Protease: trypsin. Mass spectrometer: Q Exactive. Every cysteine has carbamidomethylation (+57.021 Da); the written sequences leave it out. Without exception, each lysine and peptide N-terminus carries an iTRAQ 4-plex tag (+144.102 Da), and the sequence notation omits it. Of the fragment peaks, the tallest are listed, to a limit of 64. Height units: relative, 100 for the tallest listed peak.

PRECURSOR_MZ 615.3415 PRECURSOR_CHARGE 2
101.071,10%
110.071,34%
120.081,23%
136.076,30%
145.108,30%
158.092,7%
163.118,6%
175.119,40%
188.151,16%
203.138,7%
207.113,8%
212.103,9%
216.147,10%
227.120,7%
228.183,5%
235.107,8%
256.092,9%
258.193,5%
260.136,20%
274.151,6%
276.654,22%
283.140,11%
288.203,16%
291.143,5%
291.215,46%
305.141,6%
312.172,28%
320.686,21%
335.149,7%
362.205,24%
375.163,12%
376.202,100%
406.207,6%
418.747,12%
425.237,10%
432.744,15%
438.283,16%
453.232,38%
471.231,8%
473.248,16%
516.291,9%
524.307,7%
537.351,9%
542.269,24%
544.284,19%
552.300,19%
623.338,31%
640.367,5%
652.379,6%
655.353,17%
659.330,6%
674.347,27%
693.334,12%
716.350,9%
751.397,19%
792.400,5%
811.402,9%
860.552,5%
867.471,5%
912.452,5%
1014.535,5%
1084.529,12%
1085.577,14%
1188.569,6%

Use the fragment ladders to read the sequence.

Given a precursor m/z of 615.3415 and a charge of 2+, the neutral mass equals 1228.668 Da.

y series, C-terminal residue first, counted from water plus a proton (19.018):
y1 291.215: +272.197 = K(+144.10)
y2 438.283: +147.068 = F
y3 537.351: +99.068 = V
y4 652.379: +115.028 = D
y6 867.471: +215.092 = perhaps N + T, or Q + S (order unknown)
y7 1014.535: +147.064 = F
Delta mass, final y ion to intact peptide (MH+): 215.14 = A with the terminal +144.10

b series | from N-terminus | start H+ (1.007):
b1 216.147: +215.140 = A with the terminal +144.10
b 693.334: +477.187 = a stretch that the mass alone does not identify
b 792.400: +99.066 = V
From: last b ion; to: whole peptide (MH+ - H2O); difference: 419.27 = perhaps F + K(+144.10) (order unknown)

The steps fix AF[215.092]DVFK, where a mass stands for residues that they leave open.

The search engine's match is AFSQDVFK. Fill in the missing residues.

SQ weighs 215.091, for the gap of 215.092.
Total: 1228.670 Da calculated, 1228.668 Da from the precursor.

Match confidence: 99%
What each peak is: y1 291.215, cleaved tag 145.108, immonium F 120.081, a1 188.151, y2 438.283, b5 693.334, y6-18^2 425.237, b1 216.147, immonium Q 101.071, y3 537.351, y4 652.379, b6 792.400, y6 867.471, y7 1014.535